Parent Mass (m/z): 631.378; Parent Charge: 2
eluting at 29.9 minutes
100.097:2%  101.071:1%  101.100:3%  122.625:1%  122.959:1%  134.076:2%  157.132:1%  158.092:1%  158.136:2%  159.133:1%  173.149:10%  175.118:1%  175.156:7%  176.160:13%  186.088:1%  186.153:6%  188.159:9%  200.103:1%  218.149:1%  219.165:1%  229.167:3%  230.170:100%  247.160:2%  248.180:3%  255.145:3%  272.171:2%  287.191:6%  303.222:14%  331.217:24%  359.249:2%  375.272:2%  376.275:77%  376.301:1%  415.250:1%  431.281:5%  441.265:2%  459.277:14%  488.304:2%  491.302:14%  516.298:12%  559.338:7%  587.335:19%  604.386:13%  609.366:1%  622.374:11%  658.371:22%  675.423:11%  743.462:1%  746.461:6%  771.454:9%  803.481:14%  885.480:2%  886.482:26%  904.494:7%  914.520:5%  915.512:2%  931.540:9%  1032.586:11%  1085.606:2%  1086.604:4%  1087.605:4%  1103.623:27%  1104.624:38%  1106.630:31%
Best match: (tmt)-TQGAALDK(tmt)
ID confidence: high, 99%
Intensity explained: 66% | Bonds covered: 7 of 7 | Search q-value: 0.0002 | Species: Oreochromis niloticus | Measured neutral mass: 1260.741 Da | Stretches of unproven order: none
Peak identities:
- y1, 376.275
- y2, 491.302
- y3, 604.386
- y4, 675.423
- y5, 746.461
- y6, 803.481
- y7, 931.540
- b1, 331.217
- b2, 459.277
- b3, 516.298
- b4, 587.335
- b5, 658.371
- b6, 771.454
- b7, 886.482
- y1-NH3, 359.249
- y7-NH3, 914.520
- b2-H2O, 441.265
- a1, 303.222
- a2, 431.281
- a3, 488.304
- a4, 559.338
- a6, 743.462
- prec-H2O^2, 622.374
- QG-CO internal, 158.092
- QG internal, 186.088
- GAA internal, 200.103
- imm. Q, 101.071
- tag ion, 230.170

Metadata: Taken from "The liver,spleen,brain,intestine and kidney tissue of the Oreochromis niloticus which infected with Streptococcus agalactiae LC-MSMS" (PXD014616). The biological material was derived from Oreochromis niloticus niloticus. Conditions of this sample: fraction: 10. The proteins were cleaved with trypsin. The mass spectrometer used was Q Exactive, with HCD as the fragmentation method.